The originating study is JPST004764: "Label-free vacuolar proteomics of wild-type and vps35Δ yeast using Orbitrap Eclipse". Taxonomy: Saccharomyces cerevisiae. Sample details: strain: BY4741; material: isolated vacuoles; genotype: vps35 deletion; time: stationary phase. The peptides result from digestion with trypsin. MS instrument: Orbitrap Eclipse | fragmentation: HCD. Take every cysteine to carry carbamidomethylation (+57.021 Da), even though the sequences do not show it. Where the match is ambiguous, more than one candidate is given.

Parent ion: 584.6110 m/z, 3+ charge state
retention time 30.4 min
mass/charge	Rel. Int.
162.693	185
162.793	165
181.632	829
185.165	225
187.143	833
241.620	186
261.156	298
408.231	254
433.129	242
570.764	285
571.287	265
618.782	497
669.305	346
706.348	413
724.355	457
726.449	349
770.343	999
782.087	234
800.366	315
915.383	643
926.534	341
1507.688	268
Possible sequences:
* VLTHDGTLDNDYFNK (confidence 99%)
Elemental formula: C77H114N20O27
Calculated mass: 1750.8162 Da
Bond coverage: 7 of 14
From protein: Target of rapamycin complex 1 subunit TCO89 (TCO89, Q08921)
Organism: Saccharomyces cerevisiae
Measured neutral mass: 1750.811 Da
Peak annotations: 185.165 a2, 261.156 y2, 408.231 y3, 571.287 y4, 706.348 b7-H2O, 724.355 b7, 770.343 y13^2, 800.366 y6, 915.383 y7